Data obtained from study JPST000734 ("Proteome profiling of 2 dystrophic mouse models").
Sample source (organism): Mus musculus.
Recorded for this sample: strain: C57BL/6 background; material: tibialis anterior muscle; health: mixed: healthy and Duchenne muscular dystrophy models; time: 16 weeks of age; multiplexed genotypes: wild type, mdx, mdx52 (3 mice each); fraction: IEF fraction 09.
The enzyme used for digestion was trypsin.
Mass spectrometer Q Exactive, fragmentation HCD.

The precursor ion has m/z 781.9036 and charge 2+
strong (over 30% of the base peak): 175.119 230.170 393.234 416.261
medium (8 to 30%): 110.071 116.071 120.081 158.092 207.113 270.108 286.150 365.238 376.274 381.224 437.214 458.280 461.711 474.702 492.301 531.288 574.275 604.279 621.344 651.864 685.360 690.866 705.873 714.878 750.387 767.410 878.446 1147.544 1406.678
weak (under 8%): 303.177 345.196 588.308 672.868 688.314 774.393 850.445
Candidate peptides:
#1 [+229.1629]-YVEEQPGN[+0.9840]LQR, probability 0.99
Mods: a TMT 6/10/11-plex tag on the N-terminus and deamidation on N8 | Chemical formula: C65[13C]4H108N17[15N]O23 | Precursor error: -0.8 ppm | Matched intensity: 67% | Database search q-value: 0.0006 | From protein: MICOS complex subunit Mic27 (Apool, Q78IK4) | Residues: 53-63 | Organism: Mus musculus | Measured neutral mass: 1561.793 Da | Order taken from the database: none
Ions assigned: 416.26 y3+; 175.12 y1+; 230.17 intact tag; 393.23 b1+; 621.34 b3+; 878.45 b5+; 750.39 b4+; 492.30 b2+; 365.24 a1+; 158.09 y1-NH3+; 1147.54 b8+; 531.29 y4+; 286.15 y2-NH3+; 270.11 int(PGN[+0.9840]); 685.36 y6+; 303.18 y2+; 850.45 a5+; 588.31 y5+